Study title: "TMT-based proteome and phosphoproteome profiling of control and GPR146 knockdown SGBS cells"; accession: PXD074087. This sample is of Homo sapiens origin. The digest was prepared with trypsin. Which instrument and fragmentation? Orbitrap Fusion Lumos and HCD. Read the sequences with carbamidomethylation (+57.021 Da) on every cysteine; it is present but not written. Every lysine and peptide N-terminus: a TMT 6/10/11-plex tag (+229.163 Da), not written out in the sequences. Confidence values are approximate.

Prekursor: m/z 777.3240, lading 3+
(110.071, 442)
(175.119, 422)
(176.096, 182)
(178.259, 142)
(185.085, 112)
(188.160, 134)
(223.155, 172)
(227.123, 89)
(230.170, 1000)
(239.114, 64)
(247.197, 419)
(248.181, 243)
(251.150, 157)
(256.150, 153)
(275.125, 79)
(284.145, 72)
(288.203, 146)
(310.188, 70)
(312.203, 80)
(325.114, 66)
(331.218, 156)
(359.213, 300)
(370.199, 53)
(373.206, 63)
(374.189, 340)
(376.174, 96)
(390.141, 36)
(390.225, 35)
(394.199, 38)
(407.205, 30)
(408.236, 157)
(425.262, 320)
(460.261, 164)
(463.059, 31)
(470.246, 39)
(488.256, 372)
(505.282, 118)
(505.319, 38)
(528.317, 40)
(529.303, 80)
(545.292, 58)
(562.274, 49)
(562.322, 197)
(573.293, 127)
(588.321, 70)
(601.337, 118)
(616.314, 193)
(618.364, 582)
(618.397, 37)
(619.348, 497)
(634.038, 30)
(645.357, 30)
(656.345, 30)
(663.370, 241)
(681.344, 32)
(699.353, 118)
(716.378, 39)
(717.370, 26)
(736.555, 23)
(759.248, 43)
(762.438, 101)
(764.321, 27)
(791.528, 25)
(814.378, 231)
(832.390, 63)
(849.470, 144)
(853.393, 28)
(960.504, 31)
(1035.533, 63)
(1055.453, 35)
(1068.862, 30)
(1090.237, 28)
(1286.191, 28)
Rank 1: EEQTDT[Phospho]S[Phospho]DGESVTHHIR
Confidence: high, 95%
Other candidates: n/a
Elemental formula: C85[13C]4H143N26[15N]O42P2 | Calculated monoisotopic mass: 2328.9464 Da | Error: +1.6 ppm | Matched intensity: 56% | Bonds covered: 12 of 16 | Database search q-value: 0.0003
Explained peaks: y1+ = 175.119, y2+ = 288.203, y3+ = 425.262, y4+ = 562.322, y5+ = 663.370, y6+ = 762.438, y7+ = 849.470, y9+ = 1035.533, b1+ = 359.213, b2+ = 488.256, b3+ = 616.314, b5+ = 832.390, y3-NH3+ = 408.236, y4-NH3+ = 545.292, y5-H2O+ = 645.357, y6-NH3++ = 373.206, y8-H2O+ = 960.504, b2-H2O+ = 470.246, b4-H2O+ = 699.353, b5-H2O+ = 814.378, a1+ = 331.218, a2+ = 460.261, a3+ = 588.321, int. HI-CO = 223.155, int. TH = 239.114, int. HI = 251.150, int. HH = 275.125, int. THH = 376.174, imm(H) = 110.071, intact tag = 230.170